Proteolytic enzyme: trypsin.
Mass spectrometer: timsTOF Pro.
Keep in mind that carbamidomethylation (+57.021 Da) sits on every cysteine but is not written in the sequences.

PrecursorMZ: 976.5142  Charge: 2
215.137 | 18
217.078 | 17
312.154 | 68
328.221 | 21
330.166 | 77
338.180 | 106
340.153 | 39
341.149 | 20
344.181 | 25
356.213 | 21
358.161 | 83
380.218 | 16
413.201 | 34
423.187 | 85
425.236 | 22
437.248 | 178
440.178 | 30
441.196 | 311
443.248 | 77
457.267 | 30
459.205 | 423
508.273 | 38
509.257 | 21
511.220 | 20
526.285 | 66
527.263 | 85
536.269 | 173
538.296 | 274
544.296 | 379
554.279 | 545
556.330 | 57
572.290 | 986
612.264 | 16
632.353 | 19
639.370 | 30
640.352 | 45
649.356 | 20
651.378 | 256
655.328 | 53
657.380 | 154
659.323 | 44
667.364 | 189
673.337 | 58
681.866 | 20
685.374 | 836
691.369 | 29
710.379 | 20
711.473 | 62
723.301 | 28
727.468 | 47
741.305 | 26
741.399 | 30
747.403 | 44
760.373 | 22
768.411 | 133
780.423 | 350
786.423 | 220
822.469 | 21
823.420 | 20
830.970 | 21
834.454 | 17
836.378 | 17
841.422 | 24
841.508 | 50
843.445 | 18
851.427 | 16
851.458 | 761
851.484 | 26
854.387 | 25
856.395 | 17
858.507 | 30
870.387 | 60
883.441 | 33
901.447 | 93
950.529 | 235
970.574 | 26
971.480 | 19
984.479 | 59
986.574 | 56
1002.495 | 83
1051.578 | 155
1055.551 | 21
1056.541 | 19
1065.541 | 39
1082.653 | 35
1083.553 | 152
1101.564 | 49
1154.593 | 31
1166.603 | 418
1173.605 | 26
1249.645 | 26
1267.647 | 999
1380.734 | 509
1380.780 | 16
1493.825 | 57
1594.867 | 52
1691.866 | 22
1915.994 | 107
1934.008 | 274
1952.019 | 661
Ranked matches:
#1 ELDTLITDTVAELTVYR (prob. 99%)
Elemental formula: C86H142N20O31 | Monoisotopic mass: 1951.0150 Da | Precursor mass error: -0.6 ppm | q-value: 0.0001 | Order not shown by the fragments: E1-D3, Y16-R17
What each peak is:
y(11) 1267.647
b(5) 572.290
b(6) 685.374
y(7) 851.458
precursor 1952.019
b(5)-H2O 554.279
y(12) 1380.734
b(4) 459.205
y(10) 1166.603
a(5) 544.296
y(6) 780.423
b(4)-H2O 441.196
y(4) 538.296
y(5) 651.378
y(8) 950.529
b(7) 786.423
b(6)-H2O 667.364
y(3) 437.248
y(9) 1051.578
a(6) 657.380
b(10)-H2O 1083.553
b(7)-H2O 768.411
y(2) 338.180
b(8) 901.447
b(9) 1002.495
b(3) 358.161
a(3) 330.166
internal-LDTL 443.248
y(9)++ 526.285
b(9)-H2O 984.479
y(13) 1493.825
y(14) 1594.867
b(10) 1101.564
y(13)++ 747.403
b(3)-H2O 340.153
b(8)-H2O 883.441
b(11)-H2O 1154.593
y(11)-H2O 1249.645
internal-ELT 344.181
y(15)-H2O 1691.866
internal-TLI 328.221
y(12)-H2O++ 681.866
a(2) 215.137
Apparently also in the isolation window: YEFATEILQM[+15.9949]PIQLLK, 2+, precursor 977.02. Ions: b(3) 440.178, b(4) 511.220, b(5) 612.264, y(6) 711.473, b(6) 741.305, b(7) 854.387, y(7) 858.507